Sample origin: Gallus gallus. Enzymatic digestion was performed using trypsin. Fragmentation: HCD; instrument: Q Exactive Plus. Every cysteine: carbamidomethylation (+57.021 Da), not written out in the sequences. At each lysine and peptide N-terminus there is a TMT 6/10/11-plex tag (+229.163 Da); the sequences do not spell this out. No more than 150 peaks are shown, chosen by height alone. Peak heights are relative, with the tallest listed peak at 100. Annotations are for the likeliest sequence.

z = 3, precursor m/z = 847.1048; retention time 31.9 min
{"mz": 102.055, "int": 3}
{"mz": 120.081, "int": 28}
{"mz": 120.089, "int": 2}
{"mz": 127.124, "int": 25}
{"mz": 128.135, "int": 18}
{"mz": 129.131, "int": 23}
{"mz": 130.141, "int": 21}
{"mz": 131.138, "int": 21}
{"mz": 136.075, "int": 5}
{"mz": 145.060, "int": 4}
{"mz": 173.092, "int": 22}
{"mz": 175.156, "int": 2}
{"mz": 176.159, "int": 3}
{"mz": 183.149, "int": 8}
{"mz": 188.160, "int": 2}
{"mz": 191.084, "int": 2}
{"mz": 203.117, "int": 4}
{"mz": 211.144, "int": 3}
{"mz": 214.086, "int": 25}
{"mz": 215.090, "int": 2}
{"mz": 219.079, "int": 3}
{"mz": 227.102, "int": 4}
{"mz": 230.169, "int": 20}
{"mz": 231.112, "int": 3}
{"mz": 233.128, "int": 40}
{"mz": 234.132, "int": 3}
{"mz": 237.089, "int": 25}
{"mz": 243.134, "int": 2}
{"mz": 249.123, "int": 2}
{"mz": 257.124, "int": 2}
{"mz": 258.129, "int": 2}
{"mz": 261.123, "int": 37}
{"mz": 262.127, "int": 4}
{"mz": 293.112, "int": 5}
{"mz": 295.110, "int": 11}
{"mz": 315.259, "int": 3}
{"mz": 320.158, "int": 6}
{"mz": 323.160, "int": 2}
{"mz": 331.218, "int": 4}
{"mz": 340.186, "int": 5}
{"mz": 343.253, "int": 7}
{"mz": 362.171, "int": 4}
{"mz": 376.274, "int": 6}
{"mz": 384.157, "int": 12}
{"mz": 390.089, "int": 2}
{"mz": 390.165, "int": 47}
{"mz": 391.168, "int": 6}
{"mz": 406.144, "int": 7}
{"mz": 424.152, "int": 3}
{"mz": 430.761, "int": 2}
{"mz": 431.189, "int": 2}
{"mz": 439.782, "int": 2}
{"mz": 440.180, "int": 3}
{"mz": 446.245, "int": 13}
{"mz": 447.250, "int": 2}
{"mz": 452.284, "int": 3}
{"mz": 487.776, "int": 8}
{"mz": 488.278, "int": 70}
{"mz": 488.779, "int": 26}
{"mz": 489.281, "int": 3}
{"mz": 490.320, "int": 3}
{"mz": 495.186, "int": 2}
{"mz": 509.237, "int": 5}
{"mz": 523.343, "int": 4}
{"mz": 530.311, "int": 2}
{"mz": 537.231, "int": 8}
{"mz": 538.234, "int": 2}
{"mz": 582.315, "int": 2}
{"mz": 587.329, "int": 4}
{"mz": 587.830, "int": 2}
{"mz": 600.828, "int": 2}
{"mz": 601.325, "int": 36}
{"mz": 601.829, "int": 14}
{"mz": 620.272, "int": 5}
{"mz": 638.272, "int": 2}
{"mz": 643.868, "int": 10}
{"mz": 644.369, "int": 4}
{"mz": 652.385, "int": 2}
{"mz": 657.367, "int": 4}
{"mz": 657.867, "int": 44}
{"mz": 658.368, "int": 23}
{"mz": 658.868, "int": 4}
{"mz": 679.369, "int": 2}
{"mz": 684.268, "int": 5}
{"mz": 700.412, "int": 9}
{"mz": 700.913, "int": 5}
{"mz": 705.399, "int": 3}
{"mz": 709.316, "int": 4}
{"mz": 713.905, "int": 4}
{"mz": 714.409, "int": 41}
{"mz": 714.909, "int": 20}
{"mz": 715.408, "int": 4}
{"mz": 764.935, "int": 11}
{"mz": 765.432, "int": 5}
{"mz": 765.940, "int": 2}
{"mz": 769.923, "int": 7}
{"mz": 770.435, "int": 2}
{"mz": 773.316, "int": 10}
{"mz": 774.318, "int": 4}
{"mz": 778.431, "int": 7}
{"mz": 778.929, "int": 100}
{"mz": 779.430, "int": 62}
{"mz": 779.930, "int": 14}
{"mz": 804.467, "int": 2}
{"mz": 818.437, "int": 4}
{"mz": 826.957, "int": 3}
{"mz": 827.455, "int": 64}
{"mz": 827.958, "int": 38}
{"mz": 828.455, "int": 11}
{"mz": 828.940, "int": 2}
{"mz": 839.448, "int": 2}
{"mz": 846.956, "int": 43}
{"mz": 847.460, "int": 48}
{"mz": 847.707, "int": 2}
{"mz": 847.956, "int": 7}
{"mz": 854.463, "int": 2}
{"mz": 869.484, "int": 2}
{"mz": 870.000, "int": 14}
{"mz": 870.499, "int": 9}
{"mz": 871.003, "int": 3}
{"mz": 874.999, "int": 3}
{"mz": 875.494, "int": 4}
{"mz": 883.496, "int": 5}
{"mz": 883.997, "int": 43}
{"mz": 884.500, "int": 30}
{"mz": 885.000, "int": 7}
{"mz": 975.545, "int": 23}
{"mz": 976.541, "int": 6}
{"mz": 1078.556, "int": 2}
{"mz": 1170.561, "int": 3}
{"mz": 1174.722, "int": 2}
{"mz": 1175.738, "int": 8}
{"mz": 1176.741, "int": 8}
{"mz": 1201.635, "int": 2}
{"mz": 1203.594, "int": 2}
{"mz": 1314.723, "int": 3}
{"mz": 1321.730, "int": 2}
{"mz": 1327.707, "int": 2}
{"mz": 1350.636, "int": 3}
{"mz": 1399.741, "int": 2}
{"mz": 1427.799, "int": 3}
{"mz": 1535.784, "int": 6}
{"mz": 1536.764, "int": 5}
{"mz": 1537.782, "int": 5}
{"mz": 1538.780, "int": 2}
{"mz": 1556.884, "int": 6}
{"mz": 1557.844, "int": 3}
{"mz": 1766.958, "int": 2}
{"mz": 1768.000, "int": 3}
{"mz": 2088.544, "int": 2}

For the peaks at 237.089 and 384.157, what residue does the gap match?
Between the peaks lies a gap of 147.068, matching phenylalanine (F), for which the residue mass is 147.068.

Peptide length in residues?
18 residues.

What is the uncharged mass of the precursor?
Result 2538.293 Da; calc: (m/z − 1.00728) × 3.

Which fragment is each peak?
237.089 y2 +M[Oxidation]A, 384.157 y3 +F, 773.316 y6 +PYE, 331.218 b1 +T, 446.245 b2 +N[Deamidated], 430.761 b4++ +GK, 975.545 b5 +D, 488.278 b5++, 1201.635 b7 +PE, 601.325 b7++, 1314.723 b8 +L, 657.867 b8++, 1427.799 b9 +L, 714.409 b9++, 778.929 b10++ +E, 827.455 b11++ +P, 883.997 b12++ +I, 173.092 y2-CH4SO, 219.079 y2-H2O, 320.158 y3-CH4SO, 495.186 y4-H2O, 709.316 y6-CH4SO, 705.399 b9-H2O++, 769.923 b10-H2O++, 874.999 b12-H2O++, 183.149 internal PI-CO, 211.144 internal PI, 227.102 internal PE, 233.128 internal PY-CO, 243.134 internal EL, 261.123 internal PY, 293.112 internal YE, 295.110 internal FM[Oxidation], 340.186 internal PEL, 390.165 internal PYE, 406.144 internal EFM[Oxidation]-H2O, 424.152 internal EFM[Oxidation], 440.180 internal YEF, 530.311 internal N[Deamidated]GK, 537.231 internal PYEF, 582.315 internal PELLE, 684.268 internal PYEFM[Oxidation], 102.055 E immonium, 120.081 F immonium, 136.075 Y immonium, 230.169 tag ion, 127.124 tag reporter, 128.135 tag reporter, 129.131 tag reporter, 130.141 tag reporter, 131.138 tag reporter, 234.132 internal PY-CO isotope, 262.127 internal PY isotope, 391.168 internal PYE isotope, 447.250 b2 isotope, 488.779 b5++ isotope, 489.281 b5++ 2nd isotope, 538.234 internal PYEF isotope, 601.829 b7++ isotope, 658.368 b8++ isotope, 658.868 b8++ 2nd isotope, 714.909 b9++ isotope, 715.408 b9++ 2nd isotope, 774.318 y6 isotope, 779.430 b10++ isotope, 779.930 b10++ 2nd isotope, 827.958 b11++ isotope, 828.455 b11++ 2nd isotope, 875.494 b12-H2O++ isotope, 884.500 b12++ isotope, 885.000 b12++ 2nd isotope, 976.541 b5 isotope

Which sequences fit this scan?
#1 TN[Deamidated]GKDPELLEPIPYEFM[Oxidation]A, 99%

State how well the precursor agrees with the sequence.
The calculated m/z equals 847.1063; accordingly, the error equals -1.7 ppm.